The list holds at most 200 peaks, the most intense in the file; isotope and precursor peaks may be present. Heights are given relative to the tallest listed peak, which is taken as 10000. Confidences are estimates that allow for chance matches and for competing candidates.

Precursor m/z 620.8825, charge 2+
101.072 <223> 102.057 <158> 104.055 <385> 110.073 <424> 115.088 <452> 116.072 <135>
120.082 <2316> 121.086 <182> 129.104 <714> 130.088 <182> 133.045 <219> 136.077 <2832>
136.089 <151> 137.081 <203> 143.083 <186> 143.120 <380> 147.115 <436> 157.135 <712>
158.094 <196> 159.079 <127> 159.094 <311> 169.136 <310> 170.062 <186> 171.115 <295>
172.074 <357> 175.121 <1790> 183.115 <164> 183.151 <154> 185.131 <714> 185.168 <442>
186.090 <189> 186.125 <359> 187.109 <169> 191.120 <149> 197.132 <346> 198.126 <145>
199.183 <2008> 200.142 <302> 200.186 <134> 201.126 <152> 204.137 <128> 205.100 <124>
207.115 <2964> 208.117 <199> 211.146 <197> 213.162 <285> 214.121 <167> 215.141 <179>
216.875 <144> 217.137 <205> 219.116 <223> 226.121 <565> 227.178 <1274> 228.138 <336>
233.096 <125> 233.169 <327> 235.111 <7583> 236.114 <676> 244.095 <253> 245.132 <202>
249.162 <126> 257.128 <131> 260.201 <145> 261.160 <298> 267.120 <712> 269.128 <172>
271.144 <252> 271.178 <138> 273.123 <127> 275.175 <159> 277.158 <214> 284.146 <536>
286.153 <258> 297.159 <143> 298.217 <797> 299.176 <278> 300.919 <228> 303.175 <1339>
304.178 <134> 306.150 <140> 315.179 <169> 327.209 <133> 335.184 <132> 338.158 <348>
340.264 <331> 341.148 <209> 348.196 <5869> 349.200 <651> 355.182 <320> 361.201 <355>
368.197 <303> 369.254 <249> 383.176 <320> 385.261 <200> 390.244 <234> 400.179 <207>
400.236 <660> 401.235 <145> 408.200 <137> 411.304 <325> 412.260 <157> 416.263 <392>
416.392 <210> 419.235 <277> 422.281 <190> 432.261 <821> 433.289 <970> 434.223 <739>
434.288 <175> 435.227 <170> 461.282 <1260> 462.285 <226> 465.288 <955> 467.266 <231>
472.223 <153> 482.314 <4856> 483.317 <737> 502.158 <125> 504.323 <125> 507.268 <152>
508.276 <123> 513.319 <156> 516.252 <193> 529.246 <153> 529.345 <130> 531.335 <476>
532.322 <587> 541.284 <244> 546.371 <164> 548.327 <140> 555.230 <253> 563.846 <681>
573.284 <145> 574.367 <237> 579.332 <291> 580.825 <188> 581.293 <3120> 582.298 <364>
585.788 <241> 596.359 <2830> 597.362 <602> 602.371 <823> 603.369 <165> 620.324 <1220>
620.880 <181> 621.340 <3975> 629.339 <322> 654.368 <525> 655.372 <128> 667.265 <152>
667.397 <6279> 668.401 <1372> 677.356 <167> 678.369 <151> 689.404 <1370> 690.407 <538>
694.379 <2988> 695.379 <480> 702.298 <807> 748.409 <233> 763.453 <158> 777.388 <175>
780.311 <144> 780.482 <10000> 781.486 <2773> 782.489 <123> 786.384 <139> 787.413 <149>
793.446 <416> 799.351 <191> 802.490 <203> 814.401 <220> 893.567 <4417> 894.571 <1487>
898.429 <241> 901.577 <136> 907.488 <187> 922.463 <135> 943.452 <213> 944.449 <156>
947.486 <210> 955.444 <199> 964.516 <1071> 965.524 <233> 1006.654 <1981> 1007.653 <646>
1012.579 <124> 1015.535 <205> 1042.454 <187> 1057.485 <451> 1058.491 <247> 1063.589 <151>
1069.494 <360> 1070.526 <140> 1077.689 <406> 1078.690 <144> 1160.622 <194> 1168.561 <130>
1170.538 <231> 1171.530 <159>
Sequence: YALILANPPIR (99%)
Mods: none
Elemental formula: C59H97N15O14
Backbone bonds with an ion: 9 of 10
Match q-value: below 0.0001
Precursor neutral mass: 1239.750 Da
Order not shown by the fragments: P9-I10
Fragment assignments: {"780.482": "y7", "235.111": "b2", "667.397": "y6", "348.196": "b3", "482.314": "y4", "893.567": "y8", "207.115": "a2", "136.077": "imm. Y", "596.359": "y5", "781.486": "y7 M+1", "199.183": "internal LI-CO", "1006.654": "y9", "175.121": "y1", "894.571": "y8 M+1", "668.401": "y6 M+1", "227.178": "internal LI", "461.282": "b4", "433.289": "a4", "465.288": "y4-NH3", "298.217": "internal ALI", "483.317": "y4 M+1", "185.131": "internal AL", "157.135": "internal AL-CO", "236.114": "b2 M+1", "349.200": "b3 M+1", "1007.653": "y9 M+1", "597.362": "y5 M+1", "1077.689": "y10", "340.264": "internal LIL", "411.304": "internal ALIL", "579.332": "y5-NH3", "299.176": "internal LAN", "574.367": "b5", "462.285": "b4 M+1", "137.081": "imm. Y M+1", "385.261": "y3", "208.117": "a2 M+1", "211.146": "internal PI", "158.094": "y1-NH3", "186.090": "internal AN", "620.880": "parent++", "546.371": "a5", "763.453": "y7-NH3", "412.260": "internal ILAN", "183.151": "internal PI-CO", "1078.690": "y10 M+1", "271.178": "y2-NH3", "200.186": "internal LI-CO M+1", "782.489": "y7 M+2"}

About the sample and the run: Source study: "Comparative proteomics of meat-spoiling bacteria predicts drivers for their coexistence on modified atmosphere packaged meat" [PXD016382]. The sample: material: bacterial cells; medium: meat simulation medium; time: exponential growth phase. Digestion: trypsin. MS2 spectra: HCD, acquired on Q Exactive HF-X.